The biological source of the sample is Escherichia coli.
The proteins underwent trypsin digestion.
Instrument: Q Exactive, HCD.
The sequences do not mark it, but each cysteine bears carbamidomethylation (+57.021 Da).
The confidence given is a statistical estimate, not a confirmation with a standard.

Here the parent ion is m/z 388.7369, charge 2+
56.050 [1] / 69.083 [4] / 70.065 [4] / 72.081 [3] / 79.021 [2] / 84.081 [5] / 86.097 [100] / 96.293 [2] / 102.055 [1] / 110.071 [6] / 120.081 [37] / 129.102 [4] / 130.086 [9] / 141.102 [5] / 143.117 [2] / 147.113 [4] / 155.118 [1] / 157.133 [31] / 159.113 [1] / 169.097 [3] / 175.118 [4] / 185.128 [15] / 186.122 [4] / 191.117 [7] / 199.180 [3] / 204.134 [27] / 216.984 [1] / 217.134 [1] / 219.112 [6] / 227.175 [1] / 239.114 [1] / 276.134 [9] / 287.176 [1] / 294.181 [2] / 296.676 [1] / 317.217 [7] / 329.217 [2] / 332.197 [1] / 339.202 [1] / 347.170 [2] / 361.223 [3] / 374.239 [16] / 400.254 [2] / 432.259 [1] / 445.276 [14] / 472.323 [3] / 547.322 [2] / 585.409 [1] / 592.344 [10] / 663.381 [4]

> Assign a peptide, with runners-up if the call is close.
IAFAGAVK
ID confidence: near certain

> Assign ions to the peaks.
86.097 = Imm-L/I; 120.081 = Imm-F; 157.133 = a2; 374.239 = y4; 185.128 = b2; 445.276 = y5; 592.344 = y6; 130.086 = y1-NH3; 276.134 = internal-FAG; 191.117 = internal-AF-CO; 317.217 = y3; 219.112 = internal-AF; 84.081 = Imm-K-NH3; 147.113 = y1; 129.102 = y1-H2O; 663.381 = y7; 72.081 = Imm-V; 347.170 = internal-AFAG; 296.676 = y6++; 332.197 = b3

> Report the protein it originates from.
D-tagatose-1,6-bisphosphate aldolase subunit KbaY (kbaY, P0AB76), residues 237 to 244.

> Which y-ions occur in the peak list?
y1, y3, y4, y5, y6 and y7.

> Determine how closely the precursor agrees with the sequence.
That is an error of 0.0 ppm, since the calculated m/z is 388.7369.